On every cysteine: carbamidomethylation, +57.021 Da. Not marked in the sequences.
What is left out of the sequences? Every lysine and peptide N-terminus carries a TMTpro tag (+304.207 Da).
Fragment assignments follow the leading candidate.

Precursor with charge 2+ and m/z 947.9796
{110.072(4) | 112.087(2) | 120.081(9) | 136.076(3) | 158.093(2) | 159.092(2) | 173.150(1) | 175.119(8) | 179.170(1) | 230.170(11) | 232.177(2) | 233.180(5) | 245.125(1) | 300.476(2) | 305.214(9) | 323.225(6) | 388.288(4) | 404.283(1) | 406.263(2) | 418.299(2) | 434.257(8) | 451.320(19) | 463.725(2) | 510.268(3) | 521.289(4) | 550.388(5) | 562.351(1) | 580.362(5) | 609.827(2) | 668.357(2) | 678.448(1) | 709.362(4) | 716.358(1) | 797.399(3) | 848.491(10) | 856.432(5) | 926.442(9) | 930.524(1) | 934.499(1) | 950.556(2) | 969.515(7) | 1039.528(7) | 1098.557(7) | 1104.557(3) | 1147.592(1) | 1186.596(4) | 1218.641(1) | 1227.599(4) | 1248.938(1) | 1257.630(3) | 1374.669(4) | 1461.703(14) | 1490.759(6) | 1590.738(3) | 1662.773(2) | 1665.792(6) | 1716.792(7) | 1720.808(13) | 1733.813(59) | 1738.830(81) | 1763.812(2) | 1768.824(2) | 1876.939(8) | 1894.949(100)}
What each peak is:
175.119  y1 +R
510.268  y4 +TFS
709.362  y6 +AQ
856.432  y7 +F
969.515  y8 +L
1098.557  y9 +E
1227.599  y10 +E
1374.669  y11 +F
1461.703  y12 +S
434.257  b1 +E
521.289  b2 +S
668.357  b3 +F
797.399  b4 +E
926.442  b5 +E
1039.528  b6 +L
1186.596  b7 +F
1257.630  b8 +A
158.093  y1-NH3
245.125  y2-NH3
406.263  a1
1894.949  prec
112.087  imm(R-NH3)
120.081  imm(F)
305.214  whole tag
Possible sequences:
* ESFEELFAQTFSR [very high, 99%]
Formula: C80[13C]7H128N18[15N]2O27
Error: +0.7 ppm
Share of listed intensity explained: 43%
Protein: Midasin (MDN1, A0A9F2N290)
Residues: 718-730
Protein's organism: Python bivittatus
Observed mass: 1893.945 Da

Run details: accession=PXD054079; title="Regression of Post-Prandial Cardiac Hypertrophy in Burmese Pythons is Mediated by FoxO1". The sample was taken from Python bivittatus. Conditions of this sample: material: heart ventricle tissue; mixed: pooled feeding timepoints (TMT multiplex). Protease used: trypsin. Measurements were performed with Q Exactive HF-X as the instrument. Fragments with a clear isotope pattern were recalculated as singly charged ions.